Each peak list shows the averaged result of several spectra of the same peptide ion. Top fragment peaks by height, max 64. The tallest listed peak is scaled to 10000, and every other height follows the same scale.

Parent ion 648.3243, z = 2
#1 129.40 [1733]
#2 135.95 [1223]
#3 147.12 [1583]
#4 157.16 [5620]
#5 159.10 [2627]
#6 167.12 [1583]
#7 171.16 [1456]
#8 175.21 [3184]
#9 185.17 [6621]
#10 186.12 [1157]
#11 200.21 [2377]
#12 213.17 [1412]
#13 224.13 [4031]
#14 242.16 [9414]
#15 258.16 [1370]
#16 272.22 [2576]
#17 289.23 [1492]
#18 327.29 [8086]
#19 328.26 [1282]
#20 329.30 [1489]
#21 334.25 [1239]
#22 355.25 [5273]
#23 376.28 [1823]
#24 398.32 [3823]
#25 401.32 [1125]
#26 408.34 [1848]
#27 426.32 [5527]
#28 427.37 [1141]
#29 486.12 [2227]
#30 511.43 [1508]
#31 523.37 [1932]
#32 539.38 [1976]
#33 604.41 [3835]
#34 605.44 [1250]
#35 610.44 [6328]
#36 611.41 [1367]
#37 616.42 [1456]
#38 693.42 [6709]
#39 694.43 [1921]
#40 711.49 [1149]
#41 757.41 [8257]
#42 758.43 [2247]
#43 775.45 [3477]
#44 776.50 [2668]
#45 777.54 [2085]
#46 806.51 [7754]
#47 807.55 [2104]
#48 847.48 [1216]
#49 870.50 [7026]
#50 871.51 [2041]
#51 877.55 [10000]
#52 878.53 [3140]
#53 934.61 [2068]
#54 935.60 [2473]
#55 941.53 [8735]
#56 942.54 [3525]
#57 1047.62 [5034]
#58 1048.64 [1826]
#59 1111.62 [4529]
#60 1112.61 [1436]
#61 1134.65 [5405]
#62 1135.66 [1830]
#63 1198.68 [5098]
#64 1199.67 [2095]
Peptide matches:
1. PSGLAIM(ox)SFSNR [confident, 99%]
Calculated monoisotopic mass: 1294.6340 Da
Share of listed intensity explained: 57%
Backbone bonds with an ion: 11 of 11
Residues whose order the peaks leave open: none
Labelled peaks: {"a2": 157.16, "b2-H2O": 167.12, "y1": 175.21, "b2": 185.17, "b3-H2O": 224.13, "b3": 242.16, "y2-NH3": 272.22, "y2": 289.23, "a4": 327.29, "b4": 355.25, "y3": 376.28, "a5": 398.32, "b5-H2O": 408.34, "b5": 426.32, "b5 isotope": 427.37, "a6": 511.43, "y4": 523.37, "b6": 539.38, "y5": 610.44, "y5 isotope": 611.41, "y6": 757.41, "y6 isotope": 758.43, "y7": 870.50, "y7 isotope": 871.51, "y8": 941.53, "y8 isotope": 942.54, "y10": 1111.62, "y10 isotope": 1112.61, "y11": 1198.68, "y11 isotope": 1199.67}

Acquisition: Species of origin: Zea mays. Fragmentation | HCD. The fragment scans are low resolution (about ±0.5 m/z).